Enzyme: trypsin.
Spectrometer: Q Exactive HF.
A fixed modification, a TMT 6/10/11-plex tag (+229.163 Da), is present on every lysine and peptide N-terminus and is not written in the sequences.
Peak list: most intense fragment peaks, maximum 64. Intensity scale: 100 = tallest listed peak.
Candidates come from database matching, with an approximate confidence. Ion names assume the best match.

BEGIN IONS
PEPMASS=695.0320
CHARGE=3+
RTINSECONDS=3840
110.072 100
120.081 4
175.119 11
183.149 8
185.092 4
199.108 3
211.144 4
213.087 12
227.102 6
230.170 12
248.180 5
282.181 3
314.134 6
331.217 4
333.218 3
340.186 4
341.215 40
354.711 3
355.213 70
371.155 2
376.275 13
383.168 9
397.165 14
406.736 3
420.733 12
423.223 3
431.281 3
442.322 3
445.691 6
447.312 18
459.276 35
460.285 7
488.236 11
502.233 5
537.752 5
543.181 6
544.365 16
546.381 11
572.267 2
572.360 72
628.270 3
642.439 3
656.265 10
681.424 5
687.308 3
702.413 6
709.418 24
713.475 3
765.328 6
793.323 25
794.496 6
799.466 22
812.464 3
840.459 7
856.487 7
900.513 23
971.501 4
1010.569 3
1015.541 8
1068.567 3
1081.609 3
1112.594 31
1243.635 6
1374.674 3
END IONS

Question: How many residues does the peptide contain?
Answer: The peptide is 16 residues long.

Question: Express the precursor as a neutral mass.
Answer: 2082.074 Da, found by subtracting 1.00728 from the m/z and multiplying the difference by 3.

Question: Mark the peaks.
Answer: immonium H at 110.072, b3 at 572.360, b4^2 at 355.213, b2 at 459.276, y10 at 1112.594, b4 at 709.418, y8 at 900.513, y7 at 799.466, a3 at 544.365, int(PD) at 213.087, b5^2 at 420.733, cleaved tag at 230.170, y1 at 175.119, y9 at 1015.541, b5 at 840.459, y4 at 460.285, int(PDT) at 314.134, int(PE) at 227.102, y6 at 702.413, y11 at 1243.635, a4 at 681.424, int(PEI) at 340.186, b6 at 971.501, b1 at 331.217, int(PD-CO) at 185.092, y12 at 1374.674, int(TP) at 199.108, a2 at 431.281, a5 at 812.464

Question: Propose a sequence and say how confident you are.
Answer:
  TQIHMMPDTPEITLAR (0.99)

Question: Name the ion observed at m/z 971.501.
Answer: For m/z 971.501, the assignment is b6: the first 6 residues (TQIHMM), charge 1+.

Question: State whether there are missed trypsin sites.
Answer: Zero.

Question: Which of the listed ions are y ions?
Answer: y1, y4, y6, y7, y8, y9, y10, y11 and y12.